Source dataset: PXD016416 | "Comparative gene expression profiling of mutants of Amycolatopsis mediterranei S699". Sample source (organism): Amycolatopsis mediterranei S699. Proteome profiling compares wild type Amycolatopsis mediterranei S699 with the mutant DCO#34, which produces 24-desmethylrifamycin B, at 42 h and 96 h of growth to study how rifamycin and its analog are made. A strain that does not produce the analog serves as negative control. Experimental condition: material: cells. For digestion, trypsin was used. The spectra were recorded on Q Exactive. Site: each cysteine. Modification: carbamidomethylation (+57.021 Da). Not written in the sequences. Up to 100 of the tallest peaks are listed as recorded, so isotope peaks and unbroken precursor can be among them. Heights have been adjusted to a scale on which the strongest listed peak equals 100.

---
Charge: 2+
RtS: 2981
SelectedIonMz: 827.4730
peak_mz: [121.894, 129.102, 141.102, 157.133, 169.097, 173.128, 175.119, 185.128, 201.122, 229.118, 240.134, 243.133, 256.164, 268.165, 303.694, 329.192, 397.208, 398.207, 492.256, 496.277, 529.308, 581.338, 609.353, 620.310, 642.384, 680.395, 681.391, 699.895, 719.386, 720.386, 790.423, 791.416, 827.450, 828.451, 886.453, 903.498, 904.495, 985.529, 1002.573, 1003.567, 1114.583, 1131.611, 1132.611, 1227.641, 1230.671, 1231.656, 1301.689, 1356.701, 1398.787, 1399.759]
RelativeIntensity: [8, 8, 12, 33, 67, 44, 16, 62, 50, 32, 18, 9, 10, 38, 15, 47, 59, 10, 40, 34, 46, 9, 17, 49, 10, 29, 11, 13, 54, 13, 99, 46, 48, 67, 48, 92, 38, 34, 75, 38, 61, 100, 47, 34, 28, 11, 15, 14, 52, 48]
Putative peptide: ALAPAVEVLAVQYPGR
Confidence in the match: 99%
Molecular formula: C76H124N20O21
Theoretical neutral mass: 1652.9250 Da
Bonds covered: 12 of 15
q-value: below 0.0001
Measured neutral mass: 1652.931 Da
Explained peaks: 175.119 y1 | 329.192 y3 | 492.256 y4 | 620.310 y5 | 719.386 y6 | 790.423 y7 | 903.498 y8 | 1002.573 y9 | 1131.611 y10 | 1230.671 y11 | 1398.787 y13 | 699.895 y13(2+) | 185.128 b2 | 256.164 b3 | 985.529 y9-NH3 | 1114.583 y10-NH3 | 157.133 a2 | 141.102 internal AP-CO | 169.097 internal AP | 201.122 internal VE-CO | 229.118 internal VE | 240.134 internal APA | 268.165 internal PAV | 397.208 internal PAVE | 496.277 internal PAVEV | 398.207 internal PAVE 13C | 720.386 y6 13C | 904.495 y8 13C | 1132.611 y10 13C